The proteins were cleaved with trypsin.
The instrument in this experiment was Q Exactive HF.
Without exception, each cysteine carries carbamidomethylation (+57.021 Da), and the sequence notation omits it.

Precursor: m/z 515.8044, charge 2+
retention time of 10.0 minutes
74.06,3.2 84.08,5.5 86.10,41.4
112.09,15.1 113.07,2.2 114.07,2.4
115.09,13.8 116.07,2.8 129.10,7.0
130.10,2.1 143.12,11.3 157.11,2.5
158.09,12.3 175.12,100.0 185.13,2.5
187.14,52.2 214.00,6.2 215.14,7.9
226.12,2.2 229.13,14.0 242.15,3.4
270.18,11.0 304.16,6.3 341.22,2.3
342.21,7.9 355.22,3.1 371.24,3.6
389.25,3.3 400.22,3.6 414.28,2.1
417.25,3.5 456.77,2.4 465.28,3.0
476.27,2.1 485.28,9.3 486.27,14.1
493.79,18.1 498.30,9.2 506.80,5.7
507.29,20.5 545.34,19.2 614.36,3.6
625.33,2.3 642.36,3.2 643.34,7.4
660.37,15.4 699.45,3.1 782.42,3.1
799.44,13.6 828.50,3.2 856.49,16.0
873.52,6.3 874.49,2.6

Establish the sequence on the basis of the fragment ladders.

At charge 2+, a precursor m/z of 515.8044 gives a neutral mass of 1029.594 Da.

The y ions, taken from the C-terminus, build up from water plus a proton (19.018):
y1 175.12: +156.10 = R
y2 304.16: +129.04 = E
y3 417.25: +113.09 = L/I
y4 545.34: +128.09 = K
y5 660.37: +115.03 = D
How far from the last y ion to MH+? 370.23 = an unresolved gap

Start at 1.007 (a proton) and follow the b series from the N-terminus:
b2 215.14: +214.13 = a mass that would fit L/I + T
b3 371.24: +156.10 = R
b4 486.27: +115.03 = D
b5 614.36: +128.09 = K
b7 856.49: +242.13 = a mass that would fit E + L/I, or K + N
What remains between the final b ion and the whole peptide (MH+, less water)? 156.10 = R

So far the sequence reads [214.13]RDKLER, with masses in place of the unread parts. Any L could be I.

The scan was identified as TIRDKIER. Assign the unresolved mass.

214.13: TI, 214.132 by calculation
Its calculated mass is 1029.593 Da, and the precursor gives 1029.594.

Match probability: 99%
Peak identities: 74.06 a1, 84.08 Imm-K-NH3, 86.10 Imm-L/I, 112.09 Imm-R-NH3, 157.11 y1-H2O, 158.09 y1-NH3, 175.12 y1, 187.14 a2, 215.14 b2, 304.16 y2, 355.22 b6-H2O^2, 371.24 b3, 417.25 y3, 456.77 y7-NH3^2, 465.28 y7^2, 486.27 b4, 506.80 parent-H2O^2, 507.29 parent-NH3^2, 545.34 y4, 614.36 b5, 642.36 y5-H2O, 643.34 y5-NH3, 660.37 y5, 799.44 y6-NH3, 856.49 b7